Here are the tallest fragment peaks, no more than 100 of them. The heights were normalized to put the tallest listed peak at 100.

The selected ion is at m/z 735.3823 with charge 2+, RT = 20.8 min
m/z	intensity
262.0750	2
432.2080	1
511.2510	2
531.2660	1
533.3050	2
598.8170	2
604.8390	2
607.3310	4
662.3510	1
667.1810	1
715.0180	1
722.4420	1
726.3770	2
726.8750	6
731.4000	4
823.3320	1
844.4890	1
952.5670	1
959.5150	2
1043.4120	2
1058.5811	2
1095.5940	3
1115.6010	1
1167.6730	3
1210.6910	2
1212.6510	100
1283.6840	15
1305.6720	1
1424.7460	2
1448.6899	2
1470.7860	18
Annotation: 731.4000 is y6, 844.4890 is y7, 959.5150 is y8, 1058.5811 is y9, 1115.6010 is y10, 1212.6510 is y11, 1283.6840 is y12, 511.2510 is b6, 1095.5940 is b11, 604.8390 is b12²⁺, 1305.6720 is b13-NH3, 726.3770 is prec-H2O²⁺, 726.8750 is prec-NH3²⁺
Hits:
- DAAPGVDLSRILNE (very likely, 90%)
- DAAPGVDLTRLLND (long shot, 10%)
The fragments do not clearly separate these candidates.
Modified residues: none | Elemental formula: C62H104N18O23 | Theoretical neutral mass: 1468.7522 Da | Precursor error: -1.4 ppm | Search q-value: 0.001 | Termini: one end was not made by the enzyme

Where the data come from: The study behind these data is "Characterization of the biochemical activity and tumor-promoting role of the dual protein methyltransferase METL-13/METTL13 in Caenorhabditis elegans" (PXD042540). The sample was sourced from Caenorhabditis elegans. The protein sample was treated with Glu-C for digestion.